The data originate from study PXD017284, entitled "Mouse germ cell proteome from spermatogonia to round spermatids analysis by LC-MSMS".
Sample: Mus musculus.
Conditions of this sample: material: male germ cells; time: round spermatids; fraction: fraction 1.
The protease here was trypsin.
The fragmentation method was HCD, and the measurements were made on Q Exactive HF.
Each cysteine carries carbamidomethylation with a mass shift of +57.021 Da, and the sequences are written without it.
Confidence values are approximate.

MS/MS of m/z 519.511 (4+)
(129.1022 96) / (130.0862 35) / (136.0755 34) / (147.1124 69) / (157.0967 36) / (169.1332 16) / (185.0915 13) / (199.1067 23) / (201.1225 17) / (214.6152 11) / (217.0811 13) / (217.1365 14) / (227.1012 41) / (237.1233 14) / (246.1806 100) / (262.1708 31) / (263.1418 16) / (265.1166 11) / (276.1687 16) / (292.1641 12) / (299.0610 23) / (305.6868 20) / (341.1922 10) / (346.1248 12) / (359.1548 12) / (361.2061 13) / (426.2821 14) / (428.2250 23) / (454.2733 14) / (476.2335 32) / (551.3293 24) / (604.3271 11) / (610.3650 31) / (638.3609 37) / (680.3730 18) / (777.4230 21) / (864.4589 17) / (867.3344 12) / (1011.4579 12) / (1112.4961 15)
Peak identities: 147.1124: y1 +K | 246.1806: y2 +V | 361.2061: y3 +D | 476.2335: y4 +N(+0.98) | 604.3271: y5 +K | 1011.4579: y8 +DEY | 1112.4961: y9 +T | 185.0915: b2 +SP | 428.2250: b4 +SR | 214.6152: b4(2+) | 263.1418: b5(2+) +P | 638.3609: b6 +L | 864.4589: b8 +PE | 129.1022: y1-18 | 130.0862: y1-17 | 157.0967: a2 | 610.3650: a6 | 199.1067: PE-28 internal | 201.1225: VT internal | 217.0811: TD internal | 227.1012: PE internal | 292.1641: YK internal | 341.1922: PSR internal | 346.1248: TDE internal | 359.1548: KN(+0.98)D internal | 454.2733: SRPL internal | 551.3293: PSRPL internal | 136.0755: imm(Y)
Interpretation: SPSRPLPEVTDEYKN(+0.98)DVK
Match confidence: 0.98
Runners-up: -
Modified residues: deamidation on N15
Cleavages seen: 12 of 17
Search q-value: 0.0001
Species: Mus musculus
Neutral mass: 2074.015 Da
Order not shown by the fragments: S1-P2, S3-R4, P7-E8, D11-Y13